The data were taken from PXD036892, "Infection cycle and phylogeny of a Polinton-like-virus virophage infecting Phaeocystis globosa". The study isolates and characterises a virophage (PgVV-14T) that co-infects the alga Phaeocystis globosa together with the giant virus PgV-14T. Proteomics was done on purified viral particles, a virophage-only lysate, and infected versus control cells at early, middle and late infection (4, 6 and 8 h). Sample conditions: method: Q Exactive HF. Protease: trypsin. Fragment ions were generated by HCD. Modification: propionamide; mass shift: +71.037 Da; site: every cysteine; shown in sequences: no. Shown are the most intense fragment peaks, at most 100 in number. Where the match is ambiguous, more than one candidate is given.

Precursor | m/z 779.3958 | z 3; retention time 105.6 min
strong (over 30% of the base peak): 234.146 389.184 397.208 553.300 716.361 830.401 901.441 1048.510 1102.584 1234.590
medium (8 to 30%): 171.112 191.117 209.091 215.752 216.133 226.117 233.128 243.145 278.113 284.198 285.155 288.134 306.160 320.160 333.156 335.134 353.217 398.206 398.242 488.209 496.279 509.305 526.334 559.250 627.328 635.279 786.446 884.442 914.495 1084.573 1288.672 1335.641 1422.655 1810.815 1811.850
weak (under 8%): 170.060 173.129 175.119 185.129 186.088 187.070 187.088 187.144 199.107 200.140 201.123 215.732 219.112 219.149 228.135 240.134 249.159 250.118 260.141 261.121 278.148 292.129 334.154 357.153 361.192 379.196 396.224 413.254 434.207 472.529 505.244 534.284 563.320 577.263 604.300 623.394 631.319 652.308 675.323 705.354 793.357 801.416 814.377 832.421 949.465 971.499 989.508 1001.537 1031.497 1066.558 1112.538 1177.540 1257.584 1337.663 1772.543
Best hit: IGINKPYQSTWFANYGVYSK (confidence 99%)
Monoisotopic mass: 2335.1637 Da
Bond coverage: 17 of 19
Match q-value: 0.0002
Precursor neutral mass: 2335.166 Da
Order taken from the database: I1-G2, S19-K20
Assignments: 234.146 is y2, 397.208 is y3, 199.107 is y3^2, 496.279 is y4, 553.300 is y5, 716.361 is y6, 830.401 is y7, 901.441 is y8, 1048.510 is y9, 1234.590 is y10, 1335.641 is y11, 1422.655 is y12, 1810.815 is y15, 171.112 is b2, 284.198 is b3, 398.242 is b4, 526.334 is b5, 623.394 is b6, 786.446 is b7, 914.495 is b8, 1001.537 is b9, 1102.584 is b10, 1288.672 is b11, 216.133 is y2-H2O, 379.196 is y3-H2O, 1031.497 is y9-NH3, 509.305 is b5-NH3, 1084.573 is b10-H2O, 186.088 is AN internal, 191.117 is FA-CO internal, 200.140 is IN-CO internal, 219.112 is FA internal, 228.135 is IN internal, 233.128 is PY-CO internal, 243.145 is NK internal, 250.118 is NY-CO internal, 260.141 is TW-CO internal, 261.121 is PY internal, 278.113 is NY internal, 285.155 is GIN internal, 288.134 is TW internal, 292.129 is YQ internal, 306.160 is WF-CO internal, 320.160 is YGV internal, 333.156 is FAN internal, 334.154 is WF internal, 335.134 is NYG internal, 389.184 is PYQ internal, 434.207 is NYGV internal, 577.263 is PYQST internal